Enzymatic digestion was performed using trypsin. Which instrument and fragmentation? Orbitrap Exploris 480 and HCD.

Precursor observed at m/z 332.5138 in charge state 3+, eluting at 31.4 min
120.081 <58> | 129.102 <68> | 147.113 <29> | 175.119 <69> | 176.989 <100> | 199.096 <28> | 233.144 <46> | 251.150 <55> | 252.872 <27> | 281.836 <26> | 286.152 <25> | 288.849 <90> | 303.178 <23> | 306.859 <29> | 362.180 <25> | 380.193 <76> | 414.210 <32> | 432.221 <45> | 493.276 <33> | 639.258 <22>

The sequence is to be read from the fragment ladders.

Precursor m/z 332.5138, charge 3+, neutral mass 994.520 Da.

y ladder (C-terminus first), start = water + proton (19.018):
y1 175.119: +156.101 = R
y2 303.178: +128.059 = Q
y3 432.221: +129.043 = E
The last y ion falls 563.31 short of MH+, which corresponds to unidentified residues

Series: b; read from: N-terminus; start: a proton (1.007):
b2 251.150: +250.143 = possibly H + L/I
b3 380.193: +129.043 = E
b4 493.276: +113.083 = L/I

Across the two ladders, b 493.276 to the complement of y 432.221: 71.04 = A

So far the sequence reads [250.143]ELAEQR, with masses in place of the unread parts. Read L as L or I.

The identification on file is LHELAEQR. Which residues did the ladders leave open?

250.143: LH, 250.143 by calculation
Peptide mass: 994.520 Da (calculated).

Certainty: 99%
Peak labels:
| m/z | ion |
|---|---|
| 175.119 | y1 |
| 303.178 | y2 |
| 432.221 | y3 |
| 251.150 | b2 |
| 380.193 | b3 |
| 493.276 | b4 |
| 286.152 | y2-NH3 |
| 414.210 | y3-H2O |
| 362.180 | b3-H2O |